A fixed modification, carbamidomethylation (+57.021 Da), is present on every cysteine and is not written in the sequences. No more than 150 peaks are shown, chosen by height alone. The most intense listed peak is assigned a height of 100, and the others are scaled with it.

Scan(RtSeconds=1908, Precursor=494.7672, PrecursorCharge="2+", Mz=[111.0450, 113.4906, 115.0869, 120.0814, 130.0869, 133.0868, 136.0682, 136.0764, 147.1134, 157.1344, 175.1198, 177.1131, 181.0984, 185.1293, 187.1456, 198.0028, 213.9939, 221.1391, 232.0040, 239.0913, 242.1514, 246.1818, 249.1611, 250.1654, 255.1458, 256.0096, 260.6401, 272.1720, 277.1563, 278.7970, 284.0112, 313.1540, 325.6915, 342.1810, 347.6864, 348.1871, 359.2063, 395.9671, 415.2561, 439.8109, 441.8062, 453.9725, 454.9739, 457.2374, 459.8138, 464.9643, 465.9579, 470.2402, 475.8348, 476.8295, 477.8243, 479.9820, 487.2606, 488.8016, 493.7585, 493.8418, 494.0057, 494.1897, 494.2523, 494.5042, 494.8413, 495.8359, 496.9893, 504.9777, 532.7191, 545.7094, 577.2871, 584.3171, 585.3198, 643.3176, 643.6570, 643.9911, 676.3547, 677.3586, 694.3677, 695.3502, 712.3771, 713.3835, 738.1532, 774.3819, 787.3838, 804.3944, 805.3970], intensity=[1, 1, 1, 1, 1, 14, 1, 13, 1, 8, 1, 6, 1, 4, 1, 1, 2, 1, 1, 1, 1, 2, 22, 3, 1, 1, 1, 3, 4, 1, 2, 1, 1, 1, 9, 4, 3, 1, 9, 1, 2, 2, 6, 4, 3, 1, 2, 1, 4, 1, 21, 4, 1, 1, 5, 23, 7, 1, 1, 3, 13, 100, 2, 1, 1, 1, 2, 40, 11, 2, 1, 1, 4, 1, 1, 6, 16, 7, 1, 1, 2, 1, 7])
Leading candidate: YIQPQSPR (confidence 0.99)
Intensity explained: 34%
Bonds covered: 6 of 7
Species: Homo sapiens
Order not shown by the fragments: Y1-I2
Annotation:
- immonium Y, 136.0764
- y1, 175.1198
- internal IQ, 242.1514
- a2, 249.1611
- a2 13C, 250.1654
- y2-NH3, 255.1458
- y2, 272.1720
- b2, 277.1563
- internal PQS, 313.1540
- y3-NH3, 342.1810
- y6-H2O++, 347.6864
- y6-H2O++ 13C, 348.1871
- y3, 359.2063
- y4-NH3, 470.2402
- y4, 487.2606
- y5, 584.3171
- y5 13C, 585.3198
- y6-H2O, 694.3677
- y6-NH3, 695.3502
- y6, 712.3771
- y6 13C, 713.3835

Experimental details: Sample origin: Homo sapiens. Fragmentation was done with HCD.